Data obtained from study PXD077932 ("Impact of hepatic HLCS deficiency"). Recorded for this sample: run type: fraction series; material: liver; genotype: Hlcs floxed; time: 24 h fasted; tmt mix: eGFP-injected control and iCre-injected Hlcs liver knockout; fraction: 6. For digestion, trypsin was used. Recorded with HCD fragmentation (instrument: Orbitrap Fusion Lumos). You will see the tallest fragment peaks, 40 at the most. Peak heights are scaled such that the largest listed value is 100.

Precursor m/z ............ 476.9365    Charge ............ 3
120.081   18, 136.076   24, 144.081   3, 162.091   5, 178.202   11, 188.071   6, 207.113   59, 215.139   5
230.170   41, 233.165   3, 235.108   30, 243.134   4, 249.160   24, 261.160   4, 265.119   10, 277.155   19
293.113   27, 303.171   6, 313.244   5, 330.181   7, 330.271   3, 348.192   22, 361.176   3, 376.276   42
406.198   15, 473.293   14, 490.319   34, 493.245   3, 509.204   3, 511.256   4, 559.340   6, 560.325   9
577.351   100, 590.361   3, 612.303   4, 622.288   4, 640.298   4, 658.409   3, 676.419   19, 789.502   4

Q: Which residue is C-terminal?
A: Lysine (K)

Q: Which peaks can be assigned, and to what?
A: 376.276 is y1, 490.319 is y2, 577.351 is y3, 676.419 is y4, 789.502 is y5, 235.108 is b2, 348.192 is b3, 511.256 is b4, 640.298 is b5, 473.293 is y2-NH3, 559.340 is y3-H2O, 560.325 is y3-NH3, 658.409 is y4-H2O, 330.181 is b3-H2O, 493.245 is b4-H2O, 622.288 is b5-H2O, 207.113 is a2, 612.303 is a5, 215.139 is internal EI-CO, 233.165 is internal FL-CO, 243.134 is internal EI, 249.160 is internal LY-CO, 261.160 is internal FL, 265.119 is internal YE-CO, 277.155 is internal LY, 293.113 is internal YE, 406.198 is internal LYE, 120.081 is F immonium, 136.076 is Y immonium, 230.170 is whole tag

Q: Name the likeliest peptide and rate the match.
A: SFLYEIVSNK[+229.1629]
Confidence in the match: 0.99
Alternative assignments: nothing close

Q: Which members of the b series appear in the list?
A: b2, b3, b4 and b5.

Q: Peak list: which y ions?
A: y1, y2, y3, y4 and y5.

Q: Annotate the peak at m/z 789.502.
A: The annotation at m/z 789.502 is y5, which stands for the last 5 residues (IVSNK), charge 1+.